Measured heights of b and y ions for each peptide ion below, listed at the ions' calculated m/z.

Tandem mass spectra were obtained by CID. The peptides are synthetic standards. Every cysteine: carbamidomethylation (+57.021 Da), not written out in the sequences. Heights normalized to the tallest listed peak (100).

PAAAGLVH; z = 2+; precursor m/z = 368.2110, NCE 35
156.077:57 (y1)
169.097:47 (b2)
213.129:1 (y4++)
240.134:21 (b3)
248.648:2 (y5++)
255.145:10 (y2)
284.166:2 (y6++)
311.171:16 (b4)
425.251:25 (y4)
481.277:19 (b6)
496.288:26 (y5)
567.325:100 (y6)
580.345:21 (b7)
638.362:29 (y7)

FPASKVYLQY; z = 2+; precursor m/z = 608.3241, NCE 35
182.081:10 (y1)
245.128:15 (b2)
310.140:18 (y2)
316.166:7 (b3)
403.198:4 (b4)
423.224:8 (y3)
453.758:7 (b8++)
486.263:5 (y8++)
517.787:86 (b9++)
531.293:12 (b5)
534.790:100 (y9++)
586.287:12 (y4)
630.361:14 (b6)
685.356:5 (y5)
793.424:22 (b7)
813.451:8 (y6)
900.483:17 (y7)
906.508:47 (b8)
971.520:46 (y8)
1034.567:30 (b9)
1068.572:4 (y9)

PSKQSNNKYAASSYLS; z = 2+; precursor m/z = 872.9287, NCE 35
313.187:1 (b3)
441.246:3 (b4)
528.278:1 (b5)
556.261:1 (y5)
595.302:3 (b11++)
638.818:4 (b12++)
642.321:3 (b6)
682.334:7 (b13++)
698.336:2 (y7)
756.363:5 (b7)
763.865:39 (b14++)
780.886:5 (y14++)
820.407:100 (b15++)
824.402:2 (y15++)
884.458:6 (b8)
989.494:2 (y9)
1047.522:7 (b9)
1103.537:2 (y10)
1118.559:11 (b10)
1189.596:13 (b11)
1276.628:5 (b12)
1304.612:3 (y12)
1363.660:2 (b13)
1432.670:1 (y13)

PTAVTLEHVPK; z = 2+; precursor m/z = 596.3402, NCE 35
199.108:10 (b2)
244.166:48 (y2)
270.145:14 (b3)
343.234:18 (y3)
361.713:1 (y6++)
369.213:21 (b4)
412.237:5 (y7++)
425.227:4 (b8++)
461.771:4 (y8++)
470.261:6 (b5)
480.293:20 (y4)
497.290:35 (y9++)
523.287:5 (b10++)
547.814:36 (y10++)
583.345:6 (b6)
609.336:22 (y5)
712.388:9 (b7)
722.420:28 (y6)
823.467:83 (y7)
849.446:25 (b8)
922.536:27 (y8)
948.515:100 (b9)
993.573:40 (y9)
1045.568:7 (b10)
1094.620:8 (y10)

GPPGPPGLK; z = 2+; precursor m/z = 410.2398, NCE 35
147.113:2 (y1)
155.081:23 (b2)
252.134:5 (b3)
309.156:8 (b4)
317.218:2 (y3)
333.203:20 (y7++)
381.729:4 (y8++)
511.324:8 (y5)
568.345:13 (y6)
665.398:100 (y7)
673.367:3 (b8)

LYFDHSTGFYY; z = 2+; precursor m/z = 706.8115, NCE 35
277.155:7 (b2)
345.145:52 (y2)
424.223:1 (b3)
492.213:3 (y3)
534.743:13 (b9++)
539.250:1 (b4)
549.234:2 (y4)
568.738:3 (y9++)
616.275:78 (b10++)
650.282:5 (y5)
676.309:5 (b5)
737.314:2 (y6)
763.341:4 (b6)
864.389:11 (b7)
874.373:3 (y7)
921.410:10 (b8)
989.400:5 (y8)
1068.479:100 (b9)
1136.468:23 (y9)
1231.542:33 (b10)
1299.532:1 (y10)

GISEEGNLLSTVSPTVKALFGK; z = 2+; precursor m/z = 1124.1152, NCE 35
351.203:4 (y3)
464.287:6 (y4)
516.230:2 (b5)
535.324:8 (y5)
573.251:1 (b6)
624.372:2 (y12++)
663.419:14 (y6)
687.294:3 (b7)
724.430:2 (y14++)
762.487:4 (y7)
780.972:2 (y15++)
800.378:9 (b8)
837.993:4 (y16++)
856.957:2 (b17++)
863.535:4 (y8)
866.504:15 (y17++)
892.475:3 (b18++)
913.463:11 (b9)
931.025:13 (y18++)
949.017:5 (b19++)
960.588:48 (y9)
995.546:10 (y19++)
1000.495:6 (b10)
1022.552:8 (b20++)
1039.062:28 (y20++)
1047.620:96 (y10)
1051.062:7 (b21++)
1095.604:20 (y21++)
1101.542:32 (b11)
1146.688:25 (y11)
1200.611:5 (b12)
1247.736:31 (y12)
1287.643:7 (b13)
1334.768:100 (y13)
1384.695:2 (b14)
1447.852:54 (y14)
1485.743:2 (b15)
1560.936:17 (y15)
1584.812:4 (b16)
1674.979:4 (y16)
1712.906:4 (b17)
1732.000:9 (y17)
1783.944:7 (b18)
1861.043:1 (y18)
1897.028:16 (b19)

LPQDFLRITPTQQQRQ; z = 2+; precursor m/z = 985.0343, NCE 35
431.236:1 (y3)
454.230:2 (b4)
559.295:2 (y4)
601.298:2 (b5)
628.347:3 (y10++)
684.889:3 (y11++)
687.353:2 (y5)
705.891:1 (b12++)
714.382:7 (b6)
758.423:100 (y12++)
769.920:4 (b13++)
815.937:22 (y13++)
833.949:2 (b14++)
870.483:14 (b7)
879.966:11 (y14++)
885.454:21 (y7)
912.000:49 (b15++)
928.492:8 (y15++)
1084.615:12 (b9)
1099.585:10 (y9)
1181.668:2 (b10)
1282.715:2 (b11)
1410.774:3 (b12)
1538.833:2 (b13)
1666.891:2 (b14)

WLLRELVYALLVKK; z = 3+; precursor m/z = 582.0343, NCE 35
187.642:3 (y3++)
244.184:19 (y4++)
275.208:9 (y2)
300.171:9 (b2)
336.244:9 (y6++)
349.703:6 (b5++)
374.276:19 (y3)
406.245:16 (b6++)
413.255:6 (b3)
417.776:56 (y7++)
455.779:16 (b7++)
467.310:12 (y8++)
487.360:100 (y4)
523.852:28 (y9++)
537.311:31 (b8++)
569.356:22 (b4)
572.829:94 (b9++)
588.374:3 (y10++)
600.444:44 (y5)
629.371:22 (b10++)
666.424:12 (y11++)
671.481:50 (y6)
685.913:9 (b11++)
698.398:9 (b5)
722.966:91 (y12++)
735.448:9 (b12++)
779.508:34 (y13++)
799.495:19 (b13++)
811.482:25 (b6)
834.545:69 (y7)
910.551:44 (b7)
933.613:9 (y8)
1073.614:3 (b8)
1144.651:6 (b9)

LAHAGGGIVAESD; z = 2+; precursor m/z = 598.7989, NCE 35
221.077:40 (y2)
254.137:1 (b6++)
322.187:3 (b3)
350.119:10 (y3)
388.724:7 (b9++)
393.224:3 (b4)
421.157:20 (y4)
424.243:11 (b10++)
450.246:3 (b5)
488.764:42 (b11++)
507.267:3 (b6)
520.225:22 (y5)
532.280:80 (b12++)
542.257:4 (y12++)
564.289:4 (b7)
633.309:1 (y6)
677.373:39 (b8)
690.330:1 (y7)
747.352:2 (y8)
776.441:100 (b9)
804.373:3 (y9)
847.478:59 (b10)
875.411:4 (y10)
976.521:93 (b11)
1012.469:2 (y11)
1063.553:1 (b12)

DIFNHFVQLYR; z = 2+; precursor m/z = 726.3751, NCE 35
229.118:4 (b2)
338.182:13 (y2)
339.700:1 (y5++)
376.187:4 (b3)
451.266:18 (y3)
481.764:24 (y7++)
490.230:4 (b4)
538.785:25 (y8++)
579.325:44 (y4)
612.320:87 (y9++)
627.289:29 (b5)
668.862:70 (y10++)
678.393:65 (y5)
774.357:28 (b6)
825.462:100 (y6)
873.425:26 (b7)
962.521:60 (y7)
1001.484:16 (b8)
1076.564:29 (y8)
1114.568:14 (b9)
1223.632:11 (y9)
1277.631:12 (b10)

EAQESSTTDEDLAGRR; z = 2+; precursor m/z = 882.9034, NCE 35
329.146:2 (b3)
388.242:1 (y3)
458.188:3 (b4)
459.279:3 (y4)
466.233:2 (y8++)
516.757:2 (y9++)
545.220:4 (b5)
567.281:6 (y10++)
572.363:84 (y5)
610.797:9 (y11++)
632.252:4 (b6)
654.313:57 (y12++)
687.390:20 (y6)
718.834:8 (y13++)
733.300:4 (b7)
782.864:6 (y14++)
795.848:2 (b15++)
816.432:100 (y7)
818.382:81 (y15++)
834.348:3 (b8)
931.459:11 (y8)
949.375:15 (b9)
1032.507:1 (y9)
1078.417:4 (b10)
1133.555:2 (y10)
1193.444:18 (b11)
1220.587:2 (y11)
1306.528:2 (b12)
1307.619:1 (y12)
1377.565:2 (b13)
1590.688:12 (b15)

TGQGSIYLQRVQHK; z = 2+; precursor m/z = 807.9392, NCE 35
284.172:10 (y2)
287.135:2 (b3)
344.156:2 (b4)
412.230:6 (y3)
431.188:2 (b5)
511.299:7 (y4)
536.307:3 (y8++)
544.273:4 (b6)
592.849:3 (y9++)
602.328:2 (b11++)
636.365:8 (y10++)
664.875:18 (y11++)
666.357:5 (b12++)
667.400:33 (y5)
707.336:4 (b7)
728.905:8 (y12++)
734.886:100 (b13++)
757.415:9 (y13++)
795.458:24 (y6)
820.420:2 (b8)
908.542:31 (y7)
948.479:2 (b9)
1071.606:55 (y8)
1104.580:21 (b10)
1184.690:13 (y9)
1203.648:36 (b11)
1271.722:5 (y10)
1328.743:9 (y11)
1331.707:83 (b12)
1468.766:10 (b13)